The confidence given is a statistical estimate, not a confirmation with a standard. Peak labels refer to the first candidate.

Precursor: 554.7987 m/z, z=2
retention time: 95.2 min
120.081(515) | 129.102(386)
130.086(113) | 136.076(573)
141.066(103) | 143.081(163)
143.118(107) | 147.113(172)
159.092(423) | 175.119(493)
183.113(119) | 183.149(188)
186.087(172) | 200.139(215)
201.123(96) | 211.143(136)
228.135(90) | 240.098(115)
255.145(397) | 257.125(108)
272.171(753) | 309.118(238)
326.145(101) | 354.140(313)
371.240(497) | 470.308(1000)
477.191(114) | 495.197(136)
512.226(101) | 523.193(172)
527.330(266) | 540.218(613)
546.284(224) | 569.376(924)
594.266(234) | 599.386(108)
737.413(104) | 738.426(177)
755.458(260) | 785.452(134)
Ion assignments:
a2: 141.066
Imm-W: 159.092
y1: 175.119
internal AN: 186.087
b3: 240.098
y2-NH3: 255.145
y2: 272.171
a4: 326.145
b4: 354.140
y3: 371.240
y4: 470.308
a5: 512.226
b5-NH3: 523.193
b5: 540.218
p-NH3++: 546.284
y5: 569.376
y6-NH3: 738.426
y6: 755.458
Plausible peptides: {"[Gln->pyro-Glu]-QGANWVVVPR": "firm"}
Molecular formula: C51H77N15O13
Precursor mass error: +0.3 ppm
Share of listed intensity explained: 61%
Bond coverage: 7 of 9
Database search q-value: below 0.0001
Source protein: ATP phosphoribosyltransferase regulatory subunit (hisZ, Q1LLK0)
Protein positions: 374-383
Neutral mass: 1107.583 Da
Residues the ladder does not order: Q1-A3

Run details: Sample source (organism): Cupriavidus metallidurans CH34. Sample conditions: medium: Tris-buffered mineral salt medium with sodium gluconate. Enzyme: trypsin. Tandem mass spectra were obtained on Orbitrap Exploris 480 by means of HCD fragmentation.